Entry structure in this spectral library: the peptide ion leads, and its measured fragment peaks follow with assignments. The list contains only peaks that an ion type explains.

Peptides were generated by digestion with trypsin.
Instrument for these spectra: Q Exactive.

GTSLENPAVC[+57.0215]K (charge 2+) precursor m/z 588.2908
307.143, 25 <y2>
341.183, 6 <b4-H2O>
400.194, 15 <y7-H2O++>
400.685, 12 <y7-NH3++>
406.211, 20 <y3>
488.234, 12 <b5>
557.278, 28 <y5-NH3>
574.301, 31 <y5>
584.269, 15 <b6-H2O>
585.248, 1 <b6-NH3>
688.342, 16 <y6>
699.323, 13 <b7>
817.382, 100 <y7>
851.426, 11 <b9-H2O>
869.435, 8 <b9>
930.475, 7 <y8>
1017.508, 15 <y9>
Match confidence: 99%